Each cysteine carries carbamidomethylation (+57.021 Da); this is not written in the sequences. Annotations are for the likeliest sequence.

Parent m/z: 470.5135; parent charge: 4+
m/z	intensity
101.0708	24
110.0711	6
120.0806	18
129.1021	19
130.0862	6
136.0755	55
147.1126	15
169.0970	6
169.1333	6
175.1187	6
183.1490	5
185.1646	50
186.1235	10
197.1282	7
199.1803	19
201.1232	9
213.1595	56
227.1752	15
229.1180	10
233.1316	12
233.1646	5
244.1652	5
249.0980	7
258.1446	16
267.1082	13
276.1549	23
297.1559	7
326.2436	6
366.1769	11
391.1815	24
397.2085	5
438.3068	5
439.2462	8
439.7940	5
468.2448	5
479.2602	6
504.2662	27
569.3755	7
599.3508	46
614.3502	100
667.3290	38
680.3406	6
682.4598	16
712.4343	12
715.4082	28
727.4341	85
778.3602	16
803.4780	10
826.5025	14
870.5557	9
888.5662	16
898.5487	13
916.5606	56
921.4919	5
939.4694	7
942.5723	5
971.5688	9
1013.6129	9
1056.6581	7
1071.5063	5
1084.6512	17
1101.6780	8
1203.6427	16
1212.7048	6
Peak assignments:
916.56	b8+
136.08	immonium Y
667.33	y5+
504.27	y4+
391.18	y3+
101.07	immonium Q
276.15	y2+
129.10	y1-H2O+
1084.65	b10+
258.14	y2-H2O+
888.57	a8+
778.36	y6-NH3+
147.11	y1+
898.55	b8-H2O+
267.11	b2+
366.18	b3+
803.48	b7+
1013.61	b9+
1056.66	a10+
249.10	b2-H2O+
297.16	internal PAQ
479.26	b4+
130.09	y1-NH3+
110.07	immonium H
1212.70	b11+
438.31	internal VIKP
ID: EHVIKPVIPAQYLDEK (99%)
Modifications: none
Molecular formula: C87H139N21O25
Calculated mass: 1878.0251 Da
Error: -0.1 ppm
Share of listed intensity explained: 41%
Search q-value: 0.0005

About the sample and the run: This sample is of Nicotiana benthamiana origin. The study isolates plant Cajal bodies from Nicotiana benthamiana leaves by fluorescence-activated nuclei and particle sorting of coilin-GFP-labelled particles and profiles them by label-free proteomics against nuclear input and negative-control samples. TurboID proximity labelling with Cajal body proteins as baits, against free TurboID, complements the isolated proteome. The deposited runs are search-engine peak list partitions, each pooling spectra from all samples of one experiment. Proteolysis was carried out with trypsin. Charge deconvolution was applied to those fragments whose charge was readable.